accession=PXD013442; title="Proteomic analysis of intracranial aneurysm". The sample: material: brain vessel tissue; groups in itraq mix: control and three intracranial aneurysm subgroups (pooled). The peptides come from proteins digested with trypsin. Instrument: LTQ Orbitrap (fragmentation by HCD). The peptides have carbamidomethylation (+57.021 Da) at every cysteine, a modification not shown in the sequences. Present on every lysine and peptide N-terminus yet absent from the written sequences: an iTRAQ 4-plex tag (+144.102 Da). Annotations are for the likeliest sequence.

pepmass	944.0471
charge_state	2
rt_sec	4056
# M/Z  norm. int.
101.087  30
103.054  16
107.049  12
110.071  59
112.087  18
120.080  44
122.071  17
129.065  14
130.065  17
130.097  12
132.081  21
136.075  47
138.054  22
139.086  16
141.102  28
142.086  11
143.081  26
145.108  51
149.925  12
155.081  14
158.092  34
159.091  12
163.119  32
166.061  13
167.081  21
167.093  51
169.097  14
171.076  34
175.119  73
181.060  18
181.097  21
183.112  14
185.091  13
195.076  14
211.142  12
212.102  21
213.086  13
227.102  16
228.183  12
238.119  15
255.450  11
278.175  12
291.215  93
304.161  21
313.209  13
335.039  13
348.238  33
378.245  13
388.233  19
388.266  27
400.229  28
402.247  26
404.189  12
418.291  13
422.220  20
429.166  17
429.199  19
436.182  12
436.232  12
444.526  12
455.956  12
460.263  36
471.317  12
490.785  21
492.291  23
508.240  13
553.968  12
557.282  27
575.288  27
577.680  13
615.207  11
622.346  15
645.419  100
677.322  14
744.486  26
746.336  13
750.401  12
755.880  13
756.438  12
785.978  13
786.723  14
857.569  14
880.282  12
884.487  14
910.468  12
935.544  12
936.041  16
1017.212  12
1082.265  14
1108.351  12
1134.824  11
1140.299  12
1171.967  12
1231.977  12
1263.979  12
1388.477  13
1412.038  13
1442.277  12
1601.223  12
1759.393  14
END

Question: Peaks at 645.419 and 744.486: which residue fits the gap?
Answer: That is a gap of 99.067, so it matches valine (V) (residue mass 99.068).

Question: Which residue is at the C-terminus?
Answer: R, arginine.

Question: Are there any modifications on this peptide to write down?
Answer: Negative.

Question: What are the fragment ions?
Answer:
175.119  y(1)
460.263  y(3)
575.288  y(4)
645.419  b(3)
744.486  b(4)
857.569  b(5)
158.092  y(1)-NH3
313.209  y(2)-H2O
557.282  y(4)-H2O
935.544  prec-NH3^2
112.087  immonium R-NH3
145.108  cleaved tag
936.041  prec-NH3^2 M+1

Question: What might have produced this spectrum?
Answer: LKDVLLQVDDERR, very strong